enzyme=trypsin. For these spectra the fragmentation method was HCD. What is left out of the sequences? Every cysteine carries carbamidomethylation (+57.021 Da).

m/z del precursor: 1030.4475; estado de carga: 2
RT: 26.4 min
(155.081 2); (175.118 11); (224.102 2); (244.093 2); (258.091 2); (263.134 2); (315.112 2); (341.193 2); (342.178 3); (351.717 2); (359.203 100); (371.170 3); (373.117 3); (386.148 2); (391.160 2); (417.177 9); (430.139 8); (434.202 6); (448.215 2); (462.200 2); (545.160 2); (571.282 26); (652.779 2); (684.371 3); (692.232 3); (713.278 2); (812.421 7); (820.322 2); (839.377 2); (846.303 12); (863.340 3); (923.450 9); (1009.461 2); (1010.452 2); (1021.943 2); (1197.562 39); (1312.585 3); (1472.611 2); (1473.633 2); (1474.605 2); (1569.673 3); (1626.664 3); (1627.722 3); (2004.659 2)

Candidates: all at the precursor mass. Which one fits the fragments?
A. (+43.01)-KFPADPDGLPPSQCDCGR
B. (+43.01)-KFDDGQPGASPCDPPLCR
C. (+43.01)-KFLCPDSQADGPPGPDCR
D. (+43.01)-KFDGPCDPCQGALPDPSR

D: (+43.01)-KFDGPCDPCQGALPDPSR. Matched b and y ions stand at 1 for A, 2 for B, 1 for C and 11 for D.

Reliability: high, 99%
Annotated peaks: 175.118 -> y1, 359.203 -> y3, 571.282 -> y5, 684.371 -> y6, 812.421 -> y8, 1197.562 -> y11, 1312.585 -> y12, 1472.611 -> y13, 1569.673 -> y14, 434.202 -> b3, 863.340 -> b7, 341.193 -> y3-H2O, 342.178 -> y3-NH3, 923.450 -> y9-NH3, 417.177 -> b3-NH3, 846.303 -> b7-NH3, 1021.943 -> precursor-NH3++, 155.081 -> int(GP), 258.091 -> int(PC), 315.112 -> int(GPC), 373.117 -> int(PCD), 386.148 -> int(PCQ), 430.139 -> int(DGPC)